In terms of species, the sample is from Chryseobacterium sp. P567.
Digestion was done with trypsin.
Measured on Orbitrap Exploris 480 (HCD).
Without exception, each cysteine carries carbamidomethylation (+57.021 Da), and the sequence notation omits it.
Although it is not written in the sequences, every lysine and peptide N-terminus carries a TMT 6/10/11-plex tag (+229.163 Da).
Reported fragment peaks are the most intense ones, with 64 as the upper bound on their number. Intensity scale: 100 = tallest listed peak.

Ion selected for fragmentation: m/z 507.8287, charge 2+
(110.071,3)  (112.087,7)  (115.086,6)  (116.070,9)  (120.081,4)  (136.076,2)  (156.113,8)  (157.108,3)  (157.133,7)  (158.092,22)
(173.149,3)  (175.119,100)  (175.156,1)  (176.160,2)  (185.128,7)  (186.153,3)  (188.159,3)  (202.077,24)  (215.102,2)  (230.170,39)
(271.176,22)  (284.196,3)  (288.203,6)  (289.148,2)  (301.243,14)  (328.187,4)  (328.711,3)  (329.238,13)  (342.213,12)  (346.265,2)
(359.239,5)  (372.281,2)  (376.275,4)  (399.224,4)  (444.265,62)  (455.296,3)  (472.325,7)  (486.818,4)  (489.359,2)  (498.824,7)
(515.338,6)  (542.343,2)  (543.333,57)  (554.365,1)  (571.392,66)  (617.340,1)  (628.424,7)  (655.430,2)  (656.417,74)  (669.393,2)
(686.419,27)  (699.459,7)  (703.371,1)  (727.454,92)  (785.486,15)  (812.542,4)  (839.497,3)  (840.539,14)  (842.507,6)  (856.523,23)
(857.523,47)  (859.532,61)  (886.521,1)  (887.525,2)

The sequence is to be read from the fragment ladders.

The precursor ion (m/z 507.8287, charge 2+) has a neutral mass of 1013.643 Da.

Starting from water plus a proton (19.018), the y series reads from the C-terminus:
y1 175.119: +156.101 = R
y2 288.203: +113.084 = L/I
y3 359.239: +71.036 = A
y4 472.325: +113.086 = L/I
y5 571.392: +99.067 = V
y6 686.419: +115.027 = D
Remaining mass between the last y ion and MH+: 328.23 = V with the terminal +229.16

Starting from a proton (1.007), the b series reads from the N-terminus:
b1 329.238: +328.231 = V with the terminal +229.16
b2 444.265: +115.027 = D
b3 543.333: +99.068 = V
b4 656.417: +113.084 = L/I
b5 727.454: +71.037 = A
b6 840.539: +113.085 = L/I
Gap between the last b ion and the whole peptide (MH+, less water): 156.10 = R

The matched peptide is VDVLALR, calculated mass 1013.644 Da. The steps do not tell L from I, so the letters chosen there are not shown by the ladders.

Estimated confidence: secure
Fragment ions:
175.119 y1
288.203 y2
359.239 y3
472.325 y4
571.392 y5
686.419 y6
329.238 b1
444.265 b2
543.333 b3
656.417 b4
727.454 b5
840.539 b6
157.108 y1-H2O
158.092 y1-NH3
271.176 y2-NH3
342.213 y3-NH3
455.296 y4-NH3
554.365 y5-NH3
669.393 y6-NH3
301.243 a1
515.338 a3
628.424 a4
699.459 a5
812.542 a6
498.824 parent-H2O++
157.133 int. LA-CO
185.128 int. LA
215.102 int. DV
284.196 int. VLA
328.187 int. DVL
399.224 int. DVLA
112.087 imm(R-NH3)
230.170 tag ion